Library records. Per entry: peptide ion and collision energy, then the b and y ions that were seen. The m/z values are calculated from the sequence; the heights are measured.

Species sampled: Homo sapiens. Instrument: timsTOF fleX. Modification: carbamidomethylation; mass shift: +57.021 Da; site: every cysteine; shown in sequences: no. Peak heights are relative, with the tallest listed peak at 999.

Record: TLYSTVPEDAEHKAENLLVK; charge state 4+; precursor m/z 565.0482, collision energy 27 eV
1051.63 : 205 y9
940.49 : 171 y17^2
914.57 : 76 y8
896.98 : 298 y16^2
846.45 : 163 y15^2
796.92 : 999 y14^2
786.47 : 166 y7
762.40 : 180 b7
748.39 : 233 y13^2
715.43 : 31 y6
683.87 : 213 y12^2
665.35 : 194 b6
626.36 : 253 y11^2
566.28 : 180 b5
378.20 : 168 b3
359.27 : 140 y3
246.18 : 267 y2

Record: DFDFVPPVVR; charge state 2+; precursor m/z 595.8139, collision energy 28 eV
928.53 : 137 y8
813.50 : 231 y7
666.43 : 268 y6
624.27 : 58 b5
567.36 : 999 y5
525.20 : 925 b4
470.31 : 279 y4
378.13 : 410 b3

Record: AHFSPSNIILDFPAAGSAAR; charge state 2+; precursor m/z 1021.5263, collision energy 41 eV
1342.68 : 919 b12
1195.61 : 386 b11
1188.64 : 522 y12
1080.58 : 897 b10
1075.55 : 125 y11
967.50 : 829 b9
962.47 : 749 y10
854.42 : 681 b8
847.44 : 999 y9
700.37 : 431 y8
532.28 : 114 y6
461.25 : 818 y5
443.20 : 601 b4

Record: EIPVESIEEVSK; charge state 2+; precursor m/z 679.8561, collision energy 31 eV
1116.58 : 999 y10
1019.53 : 965 y9
920.46 : 576 y8
791.41 : 220 y7
591.30 : 728 y5

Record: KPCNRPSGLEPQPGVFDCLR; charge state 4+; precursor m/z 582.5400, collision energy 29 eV
1139.56 : 233 b10
1010.52 : 192 b9
963.47 : 342 y8
866.42 : 397 y7
809.41 : 579 b15^2
809.40 : 374 y6
759.88 : 410 b14^2
710.33 : 748 y5
682.84 : 602 b12^2
618.81 : 265 b11^2
570.28 : 812 b10^2
563.26 : 447 y4
505.76 : 735 b9^2
500.23 : 315 b4
482.24 : 999 y8^2
449.22 : 274 b8^2
448.23 : 347 y3

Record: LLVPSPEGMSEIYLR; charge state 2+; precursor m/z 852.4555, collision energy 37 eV
1477.74 : 339 y13
1378.67 : 406 y12
1281.61 : 991 y11
1253.64 : 423 b12
1194.58 : 279 y10
1097.53 : 474 y9
1011.52 : 423 b10
968.49 : 686 y8
924.49 : 601 b9
911.47 : 186 y7
793.45 : 432 b8
780.43 : 449 y6
736.42 : 212 b7
693.39 : 440 y5
564.35 : 474 y4
510.33 : 898 b5
451.27 : 999 y3
423.30 : 364 b4
326.24 : 686 b3
227.18 : 525 b2

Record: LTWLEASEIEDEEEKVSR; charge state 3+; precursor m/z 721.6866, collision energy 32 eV
1233.60 : 300 y10
1025.48 : 649 y17^2
974.96 : 899 y16^2
881.92 : 999 y15^2
825.38 : 719 y14^2
760.86 : 649 y13^2
747.40 : 669 y6
725.34 : 110 y12^2
714.38 : 749 b6
681.82 : 889 y11^2
643.34 : 599 b5
618.36 : 310 y5
617.30 : 949 y10^2
514.30 : 280 b4
401.22 : 669 b3

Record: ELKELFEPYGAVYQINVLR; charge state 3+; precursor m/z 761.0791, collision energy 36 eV
1376.71 : 491 b12
1295.71 : 308 y11
1277.64 : 342 b11
1149.58 : 177 b9
1132.65 : 434 y10
1075.63 : 194 y9
1004.59 : 245 y8
997.52 : 388 b17^2
986.52 : 160 b8
905.52 : 668 y7
889.47 : 737 b7
834.42 : 188 b14^2
770.39 : 445 b13^2
761.41 : 411 y13^2
760.42 : 485 b6
742.46 : 548 y6
696.89 : 651 y12^2
688.86 : 628 b12^2
648.36 : 805 y11^2
639.32 : 308 b11^2
614.40 : 891 y5
613.36 : 325 b5
603.81 : 999 b10^2
502.80 : 617 y8^2
501.31 : 502 y4
500.27 : 759 b4
493.76 : 537 b8^2
453.26 : 417 y7^2
445.24 : 440 b7^2
387.27 : 291 y3
288.20 : 474 y2

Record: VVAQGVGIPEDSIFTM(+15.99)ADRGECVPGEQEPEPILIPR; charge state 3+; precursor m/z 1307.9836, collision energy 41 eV
1599.76 : 866 y28^2
1366.14 : 480 b26^2
1224.58 : 733 b23^2
950.53 : 573 b10
934.57 : 693 y8
724.44 : 999 b8
554.33 : 146 b6

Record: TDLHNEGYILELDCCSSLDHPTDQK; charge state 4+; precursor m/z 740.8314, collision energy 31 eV
1285.61 : 272 b11
1156.56 : 348 b10
1043.48 : 757 b9
1040.50 : 282 y9
1015.96 : 373 y17^2
960.91 : 424 b16^2
959.42 : 717 y16^2
953.47 : 282 y8
930.40 : 686 b8
902.88 : 641 y15^2
840.38 : 394 y7
838.36 : 873 y14^2
781.81 : 999 y13^2
767.33 : 394 b7
757.36 : 691 b13^2
725.36 : 353 y6
724.30 : 373 y12^2
710.31 : 626 b6
699.85 : 626 b12^2
644.29 : 600 y11^2
643.31 : 636 b11^2
588.30 : 328 y5
581.27 : 600 b5
578.79 : 459 b10^2
564.27 : 55 y10^2
522.24 : 444 b9^2
465.70 : 404 b8^2
384.17 : 464 b7^2